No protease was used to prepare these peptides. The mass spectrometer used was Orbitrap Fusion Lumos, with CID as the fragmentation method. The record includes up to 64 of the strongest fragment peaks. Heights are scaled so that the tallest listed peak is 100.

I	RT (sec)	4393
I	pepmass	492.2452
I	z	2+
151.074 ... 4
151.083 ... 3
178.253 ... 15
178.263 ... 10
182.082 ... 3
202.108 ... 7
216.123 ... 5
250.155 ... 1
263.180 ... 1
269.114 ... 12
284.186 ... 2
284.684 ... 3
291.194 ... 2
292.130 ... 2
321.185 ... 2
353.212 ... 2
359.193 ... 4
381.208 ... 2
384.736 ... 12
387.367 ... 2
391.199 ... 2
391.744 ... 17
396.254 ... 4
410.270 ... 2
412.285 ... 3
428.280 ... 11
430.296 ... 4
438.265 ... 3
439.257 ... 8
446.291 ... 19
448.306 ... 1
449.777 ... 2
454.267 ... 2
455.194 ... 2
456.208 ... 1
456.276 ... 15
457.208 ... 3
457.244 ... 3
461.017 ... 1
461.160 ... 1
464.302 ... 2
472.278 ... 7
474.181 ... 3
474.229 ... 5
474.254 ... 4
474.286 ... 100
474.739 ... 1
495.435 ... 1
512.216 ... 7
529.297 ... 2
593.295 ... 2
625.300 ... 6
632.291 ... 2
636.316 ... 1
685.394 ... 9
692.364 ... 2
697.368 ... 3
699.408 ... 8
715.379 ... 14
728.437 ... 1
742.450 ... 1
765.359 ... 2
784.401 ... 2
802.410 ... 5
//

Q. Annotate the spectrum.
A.
182.082,y1
269.114,y2
359.193,b4
454.267,b5-H2O
455.194,y3
472.278,b5
512.216,y4
529.297,b6
625.300,y5
697.368,b7-H2O
715.379,b7
765.359,y7-H2O
784.401,b8-H2O
802.410,b8

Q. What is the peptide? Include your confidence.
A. SLGTLGWSY
Match confidence: 0.99
Other possibilities: none in contention

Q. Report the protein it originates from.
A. Lysosomal Pro-X carboxypeptidase (PRCP, P42785), residues 353 to 361.

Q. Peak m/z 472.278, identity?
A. It is b5 at m/z 472.278: the first 5 residues (SLGTL), charge 1+.

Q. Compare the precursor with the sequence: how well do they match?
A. Taking 492.2453 as the calculated m/z, the error equals -0.2 ppm.